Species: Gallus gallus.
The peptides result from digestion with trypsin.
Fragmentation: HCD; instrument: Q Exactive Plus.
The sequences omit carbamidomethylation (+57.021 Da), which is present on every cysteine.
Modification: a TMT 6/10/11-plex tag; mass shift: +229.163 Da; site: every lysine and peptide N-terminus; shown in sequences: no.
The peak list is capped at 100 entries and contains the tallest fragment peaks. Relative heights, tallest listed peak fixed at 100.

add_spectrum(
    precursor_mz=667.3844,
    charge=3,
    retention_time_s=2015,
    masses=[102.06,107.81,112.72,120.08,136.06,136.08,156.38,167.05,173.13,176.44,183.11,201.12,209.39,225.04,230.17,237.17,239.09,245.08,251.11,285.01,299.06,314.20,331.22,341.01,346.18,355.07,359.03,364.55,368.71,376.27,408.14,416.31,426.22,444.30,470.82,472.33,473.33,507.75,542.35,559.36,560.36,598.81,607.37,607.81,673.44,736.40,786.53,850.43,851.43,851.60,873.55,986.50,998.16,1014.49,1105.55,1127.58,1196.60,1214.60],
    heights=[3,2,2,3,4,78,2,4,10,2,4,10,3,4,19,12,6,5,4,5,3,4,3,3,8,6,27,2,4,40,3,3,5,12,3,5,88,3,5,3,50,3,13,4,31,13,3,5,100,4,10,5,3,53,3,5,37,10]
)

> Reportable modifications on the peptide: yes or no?
No, there is none to report.

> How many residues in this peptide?
Length: 13 residues.

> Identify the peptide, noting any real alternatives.
TIYEDYISILSPK (0.99)

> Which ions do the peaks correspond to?
102.06: immonium E | 136.08: immonium Y | 173.13: int IS-CO | 183.11: int IS-H2O | 201.12: int IS | 230.17: whole tag | 237.17: y2^2 | 245.08: int ED | 314.20: int ISI | 331.22: b1 | 376.27: y1 | 408.14: int YED | 416.31: a2 | 444.30: b2 | 473.33: y2 | 542.35: y3-H2O | 560.36: y3 | 607.37: b3 | 673.44: y4 | 736.40: b4 | 786.53: y5 | 851.43: b5 | 873.55: y6 | 986.50: a6 | 1014.49: b6 | 1127.58: b7 | 1196.60: b8-H2O | 1214.60: b8